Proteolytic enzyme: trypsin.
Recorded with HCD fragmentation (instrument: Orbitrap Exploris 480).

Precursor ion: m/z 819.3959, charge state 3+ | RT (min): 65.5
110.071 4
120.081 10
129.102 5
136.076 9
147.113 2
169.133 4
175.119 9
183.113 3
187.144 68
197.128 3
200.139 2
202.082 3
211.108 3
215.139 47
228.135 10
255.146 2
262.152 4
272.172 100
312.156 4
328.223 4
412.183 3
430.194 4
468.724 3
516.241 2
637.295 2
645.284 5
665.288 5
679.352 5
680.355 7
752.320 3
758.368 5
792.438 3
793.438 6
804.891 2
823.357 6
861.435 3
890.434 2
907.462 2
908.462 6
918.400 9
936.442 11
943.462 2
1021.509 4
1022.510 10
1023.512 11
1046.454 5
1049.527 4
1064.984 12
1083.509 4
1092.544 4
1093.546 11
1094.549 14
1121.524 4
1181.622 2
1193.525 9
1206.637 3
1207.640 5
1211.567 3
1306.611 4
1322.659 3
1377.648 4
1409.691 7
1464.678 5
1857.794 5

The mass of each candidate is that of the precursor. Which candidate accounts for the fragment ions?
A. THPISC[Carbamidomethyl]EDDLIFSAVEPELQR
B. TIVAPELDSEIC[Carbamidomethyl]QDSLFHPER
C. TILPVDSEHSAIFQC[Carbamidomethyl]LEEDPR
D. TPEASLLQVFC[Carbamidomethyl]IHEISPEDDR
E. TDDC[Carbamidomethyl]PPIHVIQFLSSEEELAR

C fits best. Match counts for b and y ions: 1 for A, 3 for B, 15 for C, 1 for D and 1 for E.

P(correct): 99%
Fragment annotation: 110.071 (imm. H), 120.081 (imm. F), 175.119 (y1), 187.144 (a2), 197.128 (b2-H2O), 215.139 (b2), 255.146 (y2-NH3), 272.172 (y2), 312.156 (internal PVD), 328.223 (b3), 516.241 (y4), 645.284 (y5), 665.288 (internal PVDSEH), 758.368 (y6), 918.400 (y7), 1046.454 (y8), 1064.984 (y18^2), 1121.524 (y19^2), 1193.525 (y9), 1306.611 (y10), 1377.648 (y11), 1464.678 (y12)
Apparently also in the isolation window: LNSDLANDLGNFVSR [z=2] - 228.135 (b2), 262.152 (y2), 430.194 (b4), 679.352 (y6), 792.438 (y7), 907.462 (y8), 1021.509 (y9), 1092.544 (y10)